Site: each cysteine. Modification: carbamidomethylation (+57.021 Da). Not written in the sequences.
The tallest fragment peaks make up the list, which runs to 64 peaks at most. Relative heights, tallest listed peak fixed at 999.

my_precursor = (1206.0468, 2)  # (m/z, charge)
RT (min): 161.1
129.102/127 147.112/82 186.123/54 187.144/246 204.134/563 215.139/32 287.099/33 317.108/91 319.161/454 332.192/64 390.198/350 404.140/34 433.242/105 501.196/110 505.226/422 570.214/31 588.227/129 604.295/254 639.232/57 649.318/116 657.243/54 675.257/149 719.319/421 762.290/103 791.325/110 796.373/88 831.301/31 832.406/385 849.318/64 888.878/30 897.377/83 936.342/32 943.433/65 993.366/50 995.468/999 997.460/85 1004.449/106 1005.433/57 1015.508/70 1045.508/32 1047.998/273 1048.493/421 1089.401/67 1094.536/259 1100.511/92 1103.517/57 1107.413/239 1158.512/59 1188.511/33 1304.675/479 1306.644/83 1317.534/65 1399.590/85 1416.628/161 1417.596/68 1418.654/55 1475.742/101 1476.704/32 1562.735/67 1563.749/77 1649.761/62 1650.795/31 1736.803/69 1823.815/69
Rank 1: GSGDPSSSSSSGNPLVYLDVDAN[Deamidated]GK [0.99]
PTMs: deamidation on N23; Monoisotopic mass: 2410.0772 Da; Precursor mass error: +0.8 ppm; Cleavages seen: 19 of 24; Precursor neutral mass: 2410.079 Da; Order taken from the database: G1-D4, P5-S6, P14-L15
Fragment assignments:
y1-H2O 129.102
y1 147.112
y2-H2O 186.123
y2 204.134
b4 317.108
y3 319.161
y4 390.198
b6 501.196
y5 505.226
b7-H2O 570.214
b7 588.227
y6 604.295
b8-H2O 657.243
b8 675.257
y7 719.319
b9 762.290
b10-H2O 831.301
y8 832.406
b10 849.318
b11 936.342
b12 993.366
y9 995.468
y21^2 1047.998
y21^2 isotope 1048.493
b13-H2O 1089.401
y10 1094.536
b13 1107.413
y12 1304.675
b16-NH3 1399.590
b16 1416.628
y14 1475.742

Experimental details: Sample organism: Homo sapiens. Sample details: material: colorectal tissue, microdissected cells (FFPE); clinical group: adenoma. Digest: trypsin. The data were collected using HCD fragmentation.